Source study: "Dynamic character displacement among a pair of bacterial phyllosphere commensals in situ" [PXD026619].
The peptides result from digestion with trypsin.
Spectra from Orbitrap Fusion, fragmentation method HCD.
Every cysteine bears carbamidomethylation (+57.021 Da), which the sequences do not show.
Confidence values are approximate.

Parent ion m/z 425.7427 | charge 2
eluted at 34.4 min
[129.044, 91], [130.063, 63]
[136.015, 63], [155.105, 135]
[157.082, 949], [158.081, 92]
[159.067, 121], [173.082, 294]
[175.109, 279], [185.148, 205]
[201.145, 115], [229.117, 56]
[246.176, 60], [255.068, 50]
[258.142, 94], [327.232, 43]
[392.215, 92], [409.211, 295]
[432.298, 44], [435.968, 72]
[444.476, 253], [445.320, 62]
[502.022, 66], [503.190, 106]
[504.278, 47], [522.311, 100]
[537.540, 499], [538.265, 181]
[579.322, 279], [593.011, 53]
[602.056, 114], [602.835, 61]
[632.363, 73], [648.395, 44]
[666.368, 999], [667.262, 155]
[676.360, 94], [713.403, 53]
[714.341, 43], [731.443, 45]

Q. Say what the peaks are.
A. internal LSG (258.142) | y3 (409.211) | y4 (522.311) | y5 (579.322) | y6 (666.368) | b7 (676.360)

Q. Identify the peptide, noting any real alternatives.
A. ALSGIYAR - 99%

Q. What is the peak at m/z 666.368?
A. m/z 666.368 is y6: the last 6 residues (SGIYAR), charge 1+.

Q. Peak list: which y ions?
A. y3, y4, y5 and y6.

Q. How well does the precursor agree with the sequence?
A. Error in ppm: 0.0 (calculated m/z 425.7427).